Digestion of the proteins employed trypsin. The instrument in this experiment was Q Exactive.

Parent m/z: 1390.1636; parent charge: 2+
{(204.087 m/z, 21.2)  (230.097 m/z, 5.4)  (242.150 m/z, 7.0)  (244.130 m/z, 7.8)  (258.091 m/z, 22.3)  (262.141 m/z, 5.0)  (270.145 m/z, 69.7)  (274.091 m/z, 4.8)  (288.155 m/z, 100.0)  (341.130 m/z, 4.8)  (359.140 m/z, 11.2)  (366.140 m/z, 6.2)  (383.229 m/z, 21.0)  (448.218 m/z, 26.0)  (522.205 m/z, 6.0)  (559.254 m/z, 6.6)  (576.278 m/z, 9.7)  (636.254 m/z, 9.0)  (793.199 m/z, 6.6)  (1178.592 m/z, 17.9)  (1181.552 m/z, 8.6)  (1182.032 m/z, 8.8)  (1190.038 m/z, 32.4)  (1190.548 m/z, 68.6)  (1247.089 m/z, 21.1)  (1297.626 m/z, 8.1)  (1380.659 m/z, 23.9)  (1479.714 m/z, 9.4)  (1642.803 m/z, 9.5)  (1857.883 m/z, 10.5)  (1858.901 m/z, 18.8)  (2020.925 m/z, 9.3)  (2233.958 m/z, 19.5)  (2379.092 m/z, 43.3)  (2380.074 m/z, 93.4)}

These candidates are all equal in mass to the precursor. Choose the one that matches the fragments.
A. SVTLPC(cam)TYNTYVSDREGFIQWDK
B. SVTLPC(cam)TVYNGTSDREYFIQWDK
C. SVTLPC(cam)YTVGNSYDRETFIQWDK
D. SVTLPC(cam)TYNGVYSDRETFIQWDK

A. Totals of matched b and y ions: 12 for A, 8 for B, 7 for C and 8 for D.

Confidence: 0.99
Ion assignments:
mz,ion
262.14,y2
448.22,y3
576.28,y4
1178.59,y9
1380.66,y11
1479.71,y12
1642.80,y13
1857.88,y15
2020.93,y16
2379.09,y19
1190.04,y19++
288.16,b3
244.13,y2-H2O
559.25,y4-NH3
270.15,b3-H2O
383.23,b4-H2O
230.10,int. PC(cam)-CO
242.15,int. IQ
258.09,int. PC(cam)
341.13,int. PC(cam)T-H2O
359.14,int. PC(cam)T
522.21,int. PC(cam)TY
1190.55,y19++ isotope
1858.90,y15 isotope